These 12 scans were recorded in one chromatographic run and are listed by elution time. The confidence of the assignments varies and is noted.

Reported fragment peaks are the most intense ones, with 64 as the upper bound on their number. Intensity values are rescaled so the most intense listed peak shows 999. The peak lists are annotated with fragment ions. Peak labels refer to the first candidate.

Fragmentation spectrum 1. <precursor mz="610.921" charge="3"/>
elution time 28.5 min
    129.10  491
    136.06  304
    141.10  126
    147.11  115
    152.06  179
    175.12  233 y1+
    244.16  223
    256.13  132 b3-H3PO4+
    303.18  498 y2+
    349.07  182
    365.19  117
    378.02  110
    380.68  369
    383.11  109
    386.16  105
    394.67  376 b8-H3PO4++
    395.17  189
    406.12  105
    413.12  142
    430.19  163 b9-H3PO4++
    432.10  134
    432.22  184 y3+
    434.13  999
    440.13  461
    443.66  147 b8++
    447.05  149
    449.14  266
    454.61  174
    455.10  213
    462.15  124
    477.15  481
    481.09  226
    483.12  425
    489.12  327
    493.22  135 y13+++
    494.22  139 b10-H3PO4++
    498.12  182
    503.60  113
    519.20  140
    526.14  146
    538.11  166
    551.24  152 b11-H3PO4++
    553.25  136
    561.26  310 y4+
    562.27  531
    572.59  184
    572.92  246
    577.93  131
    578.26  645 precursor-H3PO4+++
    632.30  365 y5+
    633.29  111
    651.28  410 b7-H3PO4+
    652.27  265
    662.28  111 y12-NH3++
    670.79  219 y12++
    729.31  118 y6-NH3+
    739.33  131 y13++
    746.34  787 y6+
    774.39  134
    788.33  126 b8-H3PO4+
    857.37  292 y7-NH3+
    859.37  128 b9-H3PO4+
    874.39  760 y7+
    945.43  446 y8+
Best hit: S(+79.97)VSHGSNHAQNAEEQR
Confidence: leaning
Competing matches: SVS(+79.97)HGSNHAQNAEEQR, doubtful
The fragments leave the site open.

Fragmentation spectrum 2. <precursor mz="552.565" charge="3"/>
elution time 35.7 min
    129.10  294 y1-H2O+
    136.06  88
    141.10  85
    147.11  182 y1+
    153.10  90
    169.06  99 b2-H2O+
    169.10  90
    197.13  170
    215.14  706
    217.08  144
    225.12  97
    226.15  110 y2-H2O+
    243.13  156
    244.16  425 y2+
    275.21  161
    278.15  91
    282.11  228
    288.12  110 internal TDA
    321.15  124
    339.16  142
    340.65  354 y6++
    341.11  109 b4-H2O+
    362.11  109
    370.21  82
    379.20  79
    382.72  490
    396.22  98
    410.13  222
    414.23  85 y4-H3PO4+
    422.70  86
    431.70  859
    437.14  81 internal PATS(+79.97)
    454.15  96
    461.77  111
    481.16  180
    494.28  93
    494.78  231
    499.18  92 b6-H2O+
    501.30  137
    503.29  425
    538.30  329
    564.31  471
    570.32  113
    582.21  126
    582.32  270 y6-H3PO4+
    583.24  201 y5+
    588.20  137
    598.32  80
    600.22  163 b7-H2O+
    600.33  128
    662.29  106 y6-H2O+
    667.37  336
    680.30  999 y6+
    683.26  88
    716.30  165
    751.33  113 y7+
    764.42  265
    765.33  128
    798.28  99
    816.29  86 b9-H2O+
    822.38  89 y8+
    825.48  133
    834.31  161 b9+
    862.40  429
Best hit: EGDGSATTDAAPATS(+79.97)PK
Confidence: fairly confident
Competing matches: EGDGSATTDAAPAT(+79.97)SPK, doubtful
The fragments leave the site open.
Cleavages seen: 6 of 16
Protein match: Neuromodulin (Gap43, P07936)
Species: Rattus norvegicus

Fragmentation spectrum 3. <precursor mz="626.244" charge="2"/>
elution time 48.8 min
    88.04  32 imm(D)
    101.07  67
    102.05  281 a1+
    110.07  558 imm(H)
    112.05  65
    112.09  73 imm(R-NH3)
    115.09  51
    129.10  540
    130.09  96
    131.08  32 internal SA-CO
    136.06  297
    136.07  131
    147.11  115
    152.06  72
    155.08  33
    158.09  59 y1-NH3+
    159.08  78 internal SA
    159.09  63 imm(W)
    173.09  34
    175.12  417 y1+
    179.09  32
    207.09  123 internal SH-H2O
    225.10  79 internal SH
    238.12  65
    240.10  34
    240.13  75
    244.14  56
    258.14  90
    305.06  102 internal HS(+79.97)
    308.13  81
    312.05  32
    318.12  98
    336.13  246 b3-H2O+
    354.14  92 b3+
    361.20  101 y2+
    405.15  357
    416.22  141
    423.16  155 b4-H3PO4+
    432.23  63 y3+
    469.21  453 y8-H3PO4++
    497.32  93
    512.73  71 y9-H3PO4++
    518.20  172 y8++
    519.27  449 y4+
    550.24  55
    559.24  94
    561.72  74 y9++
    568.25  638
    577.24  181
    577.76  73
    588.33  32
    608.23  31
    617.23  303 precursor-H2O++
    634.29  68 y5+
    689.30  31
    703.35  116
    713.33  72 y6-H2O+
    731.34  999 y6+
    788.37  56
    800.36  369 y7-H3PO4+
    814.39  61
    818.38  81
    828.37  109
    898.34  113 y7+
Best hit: ESHS(+79.97)PDSAWR
Confidence: confident
Cleavages seen: 9 of 9
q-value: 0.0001
Protein match: Sorbin and SH3 domain-containing protein 2 (Sorbs2, O35413)
Species: Rattus norvegicus

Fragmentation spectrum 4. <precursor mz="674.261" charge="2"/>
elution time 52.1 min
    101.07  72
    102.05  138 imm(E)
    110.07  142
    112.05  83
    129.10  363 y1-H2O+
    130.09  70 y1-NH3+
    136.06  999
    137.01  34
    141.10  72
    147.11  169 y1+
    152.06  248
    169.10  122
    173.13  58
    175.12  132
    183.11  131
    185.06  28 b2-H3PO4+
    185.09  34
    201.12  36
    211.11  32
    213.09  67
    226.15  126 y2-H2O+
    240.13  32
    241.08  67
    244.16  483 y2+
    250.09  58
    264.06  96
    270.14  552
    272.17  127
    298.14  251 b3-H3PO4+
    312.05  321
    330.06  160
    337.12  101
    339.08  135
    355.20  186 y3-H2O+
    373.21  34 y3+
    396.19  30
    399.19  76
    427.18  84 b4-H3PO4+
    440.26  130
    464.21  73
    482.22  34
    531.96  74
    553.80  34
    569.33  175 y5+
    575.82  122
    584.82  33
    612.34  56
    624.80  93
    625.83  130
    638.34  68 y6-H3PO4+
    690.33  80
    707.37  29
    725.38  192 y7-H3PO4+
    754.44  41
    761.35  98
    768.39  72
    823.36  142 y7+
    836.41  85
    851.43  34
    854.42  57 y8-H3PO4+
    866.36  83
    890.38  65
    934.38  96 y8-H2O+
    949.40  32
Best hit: DS(+79.97)LESS(+79.97)PVEPK
Confidence: fairly confident
Competing matches: DS(+79.97)LES(+79.97)SPVEPK, doubtful
The fragments leave the site open.
Cleavages seen: 5 of 10

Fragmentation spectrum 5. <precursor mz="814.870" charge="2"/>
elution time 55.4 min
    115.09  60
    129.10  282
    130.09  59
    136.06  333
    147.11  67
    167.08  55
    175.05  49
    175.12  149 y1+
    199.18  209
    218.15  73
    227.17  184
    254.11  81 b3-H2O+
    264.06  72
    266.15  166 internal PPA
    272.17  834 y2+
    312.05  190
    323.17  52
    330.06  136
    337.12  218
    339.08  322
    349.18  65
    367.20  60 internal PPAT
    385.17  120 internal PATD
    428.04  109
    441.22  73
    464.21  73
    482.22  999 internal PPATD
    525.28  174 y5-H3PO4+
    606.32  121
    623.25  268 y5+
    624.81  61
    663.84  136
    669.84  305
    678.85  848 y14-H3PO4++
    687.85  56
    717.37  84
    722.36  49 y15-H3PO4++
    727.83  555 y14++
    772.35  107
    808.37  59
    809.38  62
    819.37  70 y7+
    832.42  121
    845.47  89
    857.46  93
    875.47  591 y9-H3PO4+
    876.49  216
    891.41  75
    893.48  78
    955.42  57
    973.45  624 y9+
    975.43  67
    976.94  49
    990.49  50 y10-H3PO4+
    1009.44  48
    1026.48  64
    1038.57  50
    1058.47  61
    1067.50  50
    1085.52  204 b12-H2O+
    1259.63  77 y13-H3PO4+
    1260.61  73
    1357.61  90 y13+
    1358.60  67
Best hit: SSPPATDPGPVPSS(+79.97)PR
Confidence: fairly confident
Competing matches: SSPPATDPGPVPS(+79.97)SPR, doubtful
The fragments leave the site open.
Cleavages seen: 7 of 15
Protein match: UBX domain-containing protein 1 (Ubxn1, Q499N6)
Species: Rattus norvegicus

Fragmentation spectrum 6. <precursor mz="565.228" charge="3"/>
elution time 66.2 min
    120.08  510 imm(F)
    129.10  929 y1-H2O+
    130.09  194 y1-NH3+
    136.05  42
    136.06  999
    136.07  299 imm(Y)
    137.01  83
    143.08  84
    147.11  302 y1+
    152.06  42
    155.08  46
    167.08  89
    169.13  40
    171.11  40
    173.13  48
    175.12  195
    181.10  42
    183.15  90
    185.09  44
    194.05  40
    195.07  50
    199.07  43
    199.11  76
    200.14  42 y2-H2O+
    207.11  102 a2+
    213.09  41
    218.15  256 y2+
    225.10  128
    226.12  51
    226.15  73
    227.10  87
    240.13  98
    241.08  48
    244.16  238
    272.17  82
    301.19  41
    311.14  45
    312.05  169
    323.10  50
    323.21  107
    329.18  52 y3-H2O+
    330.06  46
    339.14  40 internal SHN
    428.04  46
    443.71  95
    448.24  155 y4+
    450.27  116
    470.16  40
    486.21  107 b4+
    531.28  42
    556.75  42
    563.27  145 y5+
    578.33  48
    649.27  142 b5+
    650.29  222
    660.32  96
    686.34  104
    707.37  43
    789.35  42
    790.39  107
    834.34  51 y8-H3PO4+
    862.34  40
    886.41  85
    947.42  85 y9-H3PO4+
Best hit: FSHNYLS(+79.97)DSDTEAK
Confidence: fairly confident
Cleavages seen: 6 of 13
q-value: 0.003

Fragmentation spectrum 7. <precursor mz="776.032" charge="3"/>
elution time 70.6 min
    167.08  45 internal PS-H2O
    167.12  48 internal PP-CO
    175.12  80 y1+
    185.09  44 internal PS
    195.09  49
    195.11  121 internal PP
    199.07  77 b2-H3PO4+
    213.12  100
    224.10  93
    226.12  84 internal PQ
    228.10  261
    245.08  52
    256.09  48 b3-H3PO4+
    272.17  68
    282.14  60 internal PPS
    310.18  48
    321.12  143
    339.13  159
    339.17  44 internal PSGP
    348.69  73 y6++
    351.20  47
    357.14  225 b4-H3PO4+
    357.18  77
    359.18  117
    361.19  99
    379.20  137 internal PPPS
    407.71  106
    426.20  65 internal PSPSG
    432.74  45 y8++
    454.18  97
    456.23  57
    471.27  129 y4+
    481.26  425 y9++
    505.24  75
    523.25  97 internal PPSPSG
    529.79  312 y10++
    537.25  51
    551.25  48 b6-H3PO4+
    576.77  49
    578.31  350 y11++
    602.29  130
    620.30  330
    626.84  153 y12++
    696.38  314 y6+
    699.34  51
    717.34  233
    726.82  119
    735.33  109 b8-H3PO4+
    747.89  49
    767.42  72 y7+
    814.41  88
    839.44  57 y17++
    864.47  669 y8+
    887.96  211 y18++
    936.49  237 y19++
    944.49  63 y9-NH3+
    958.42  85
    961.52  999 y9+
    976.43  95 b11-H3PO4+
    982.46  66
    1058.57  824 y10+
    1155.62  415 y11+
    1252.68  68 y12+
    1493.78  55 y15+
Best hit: (+42.01)-S(+79.97)SGTPPPSPSGPPPPPAPQPQAR
Confidence: tentative
Competing matches: (+42.01)-SS(+79.97)GTPPPSPSGPPPPPAPQPQAR, doubtful; (+42.01)-SSGT(+79.97)PPPSPSGPPPPPAPQPQAR, doubtful
The fragments leave the site open.
Protein match: Wolframin ER transmembrane glycoprotein (Wfs1, E9PT53)
Species: Rattus norvegicus

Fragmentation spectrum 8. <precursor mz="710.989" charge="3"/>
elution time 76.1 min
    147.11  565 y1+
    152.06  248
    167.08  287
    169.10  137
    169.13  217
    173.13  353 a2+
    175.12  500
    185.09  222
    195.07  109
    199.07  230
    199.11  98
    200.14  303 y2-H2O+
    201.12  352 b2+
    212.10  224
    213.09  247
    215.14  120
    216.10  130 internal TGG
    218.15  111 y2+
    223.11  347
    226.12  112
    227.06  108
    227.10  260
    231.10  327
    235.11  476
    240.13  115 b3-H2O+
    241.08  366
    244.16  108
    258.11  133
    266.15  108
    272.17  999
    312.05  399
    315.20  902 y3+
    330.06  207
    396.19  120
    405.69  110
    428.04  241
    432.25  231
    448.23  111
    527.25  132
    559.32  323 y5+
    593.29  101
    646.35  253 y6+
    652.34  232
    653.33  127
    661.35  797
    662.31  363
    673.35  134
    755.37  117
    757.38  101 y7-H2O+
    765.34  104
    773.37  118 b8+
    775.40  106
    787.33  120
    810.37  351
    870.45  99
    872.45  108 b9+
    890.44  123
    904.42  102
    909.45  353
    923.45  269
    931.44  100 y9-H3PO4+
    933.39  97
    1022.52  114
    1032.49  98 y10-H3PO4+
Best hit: VTGGQTTQVETS(+79.97)SESPFPAK
Confidence: tentative
Competing matches: VTGGQTTQVETSS(+79.97)ESPFPAK, doubtful; VTGGQTTQVET(+79.97)SSESPFPAK, doubtful
The fragments leave the site open.
Protein match: Microtubule-associated protein 2 (Map2, P15146)
Species: Rattus norvegicus

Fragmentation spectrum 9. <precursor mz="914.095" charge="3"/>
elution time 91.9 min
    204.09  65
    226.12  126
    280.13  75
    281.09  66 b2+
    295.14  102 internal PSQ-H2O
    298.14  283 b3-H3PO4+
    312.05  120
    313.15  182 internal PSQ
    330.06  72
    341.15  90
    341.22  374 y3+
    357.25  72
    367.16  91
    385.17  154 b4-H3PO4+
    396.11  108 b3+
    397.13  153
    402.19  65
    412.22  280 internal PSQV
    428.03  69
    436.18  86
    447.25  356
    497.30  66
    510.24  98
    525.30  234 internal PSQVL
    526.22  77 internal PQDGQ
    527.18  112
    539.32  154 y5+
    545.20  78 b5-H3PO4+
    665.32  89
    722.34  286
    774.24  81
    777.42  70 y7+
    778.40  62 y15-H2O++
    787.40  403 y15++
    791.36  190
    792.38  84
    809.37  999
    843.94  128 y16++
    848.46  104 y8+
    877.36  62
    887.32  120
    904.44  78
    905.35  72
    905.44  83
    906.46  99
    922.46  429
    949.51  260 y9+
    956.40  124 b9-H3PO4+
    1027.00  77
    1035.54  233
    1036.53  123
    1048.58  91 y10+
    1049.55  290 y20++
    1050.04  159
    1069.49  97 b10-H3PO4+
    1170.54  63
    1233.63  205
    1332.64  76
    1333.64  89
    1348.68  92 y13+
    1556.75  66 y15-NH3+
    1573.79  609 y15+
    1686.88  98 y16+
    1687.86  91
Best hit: S(+79.97)LDSC(+57.02)PSQVLPQDGQVTATHPTPPK
Confidence: confident
Cleavages seen: 12 of 24
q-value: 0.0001

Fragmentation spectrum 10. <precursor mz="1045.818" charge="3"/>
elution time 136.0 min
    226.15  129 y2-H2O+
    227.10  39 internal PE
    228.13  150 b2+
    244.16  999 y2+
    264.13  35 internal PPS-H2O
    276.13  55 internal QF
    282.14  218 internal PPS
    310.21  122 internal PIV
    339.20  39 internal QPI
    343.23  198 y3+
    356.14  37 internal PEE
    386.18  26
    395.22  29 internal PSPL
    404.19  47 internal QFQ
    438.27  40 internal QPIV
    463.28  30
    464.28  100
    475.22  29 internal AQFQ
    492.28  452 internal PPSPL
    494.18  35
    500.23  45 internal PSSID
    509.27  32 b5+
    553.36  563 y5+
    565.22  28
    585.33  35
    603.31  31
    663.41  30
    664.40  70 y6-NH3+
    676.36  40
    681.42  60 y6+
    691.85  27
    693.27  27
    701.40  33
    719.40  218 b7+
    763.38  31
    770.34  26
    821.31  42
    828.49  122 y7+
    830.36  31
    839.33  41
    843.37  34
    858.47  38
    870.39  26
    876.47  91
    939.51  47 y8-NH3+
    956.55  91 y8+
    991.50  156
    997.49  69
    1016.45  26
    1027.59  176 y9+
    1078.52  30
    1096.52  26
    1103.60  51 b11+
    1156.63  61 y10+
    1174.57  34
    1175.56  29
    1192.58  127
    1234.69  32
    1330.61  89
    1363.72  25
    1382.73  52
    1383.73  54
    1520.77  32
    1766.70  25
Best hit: VQPPSPLPSSIDSNS(+79.97)S(+79.97)PEEAQFQPIVPK
Confidence: tentative
Competing matches: VQPPSPLPSSIDS(+79.97)NSS(+79.97)PEEAQFQPIVPK, doubtful; VQPPSPLPSSIDS(+79.97)NS(+79.97)SPEEAQFQPIVPK, doubtful
The fragments leave the site open.

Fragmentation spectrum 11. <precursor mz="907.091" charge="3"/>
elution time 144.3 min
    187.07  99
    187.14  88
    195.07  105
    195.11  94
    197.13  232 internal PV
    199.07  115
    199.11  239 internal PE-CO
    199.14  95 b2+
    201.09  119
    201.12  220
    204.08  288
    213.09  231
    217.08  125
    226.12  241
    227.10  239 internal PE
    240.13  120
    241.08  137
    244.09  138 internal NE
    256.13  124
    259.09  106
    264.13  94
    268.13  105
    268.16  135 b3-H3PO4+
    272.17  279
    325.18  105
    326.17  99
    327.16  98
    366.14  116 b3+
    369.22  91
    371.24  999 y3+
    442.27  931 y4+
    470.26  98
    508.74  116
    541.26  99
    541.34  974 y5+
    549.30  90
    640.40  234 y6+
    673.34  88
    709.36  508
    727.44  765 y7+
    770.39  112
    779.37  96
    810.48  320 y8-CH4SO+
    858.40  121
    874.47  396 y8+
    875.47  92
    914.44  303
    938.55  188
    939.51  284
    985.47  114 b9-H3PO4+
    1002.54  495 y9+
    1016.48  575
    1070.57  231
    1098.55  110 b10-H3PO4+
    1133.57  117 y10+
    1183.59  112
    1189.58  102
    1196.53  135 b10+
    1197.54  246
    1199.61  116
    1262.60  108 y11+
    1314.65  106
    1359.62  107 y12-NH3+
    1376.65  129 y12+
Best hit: VVS(+79.97)PEKTM(+15.99)DIFNEMQM(+15.99)SVVAPVR
Confidence: confident
Cleavages seen: 13 of 22
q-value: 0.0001
Protein match: Reticulon-4 (Rtn4, Q9JK11)
Species: Rattus norvegicus

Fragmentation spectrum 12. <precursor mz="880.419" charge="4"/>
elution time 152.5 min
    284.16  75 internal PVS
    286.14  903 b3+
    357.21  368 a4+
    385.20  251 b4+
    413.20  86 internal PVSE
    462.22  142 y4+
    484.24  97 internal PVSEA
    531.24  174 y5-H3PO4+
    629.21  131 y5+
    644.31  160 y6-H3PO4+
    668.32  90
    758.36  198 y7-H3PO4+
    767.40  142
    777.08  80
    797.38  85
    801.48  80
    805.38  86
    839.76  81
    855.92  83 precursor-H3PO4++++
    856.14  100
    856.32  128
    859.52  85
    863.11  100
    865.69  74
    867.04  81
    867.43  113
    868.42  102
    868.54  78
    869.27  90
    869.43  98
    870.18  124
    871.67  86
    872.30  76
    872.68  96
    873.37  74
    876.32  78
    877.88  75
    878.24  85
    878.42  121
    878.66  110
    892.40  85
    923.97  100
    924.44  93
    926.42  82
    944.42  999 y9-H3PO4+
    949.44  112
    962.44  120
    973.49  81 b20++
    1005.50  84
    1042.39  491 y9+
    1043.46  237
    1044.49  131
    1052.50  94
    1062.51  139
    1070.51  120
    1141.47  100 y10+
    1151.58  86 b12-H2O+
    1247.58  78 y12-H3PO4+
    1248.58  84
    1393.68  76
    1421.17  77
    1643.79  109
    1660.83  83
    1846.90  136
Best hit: VADVPVSEATTVLGDVHSPAVEGFVGENIS(+79.97)GEEK
Confidence: fairly confident
Cleavages seen: 7 of 33
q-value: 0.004
Protein match: Microtubule-associated protein 2 (Map2, P15146)
Species: Rattus norvegicus

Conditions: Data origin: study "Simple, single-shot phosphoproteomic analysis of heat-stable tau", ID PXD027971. The study covers Macaca mulatta and Rattus norvegicus. Enzymatic digestion was performed using trypsin. Instrument = Q Exactive.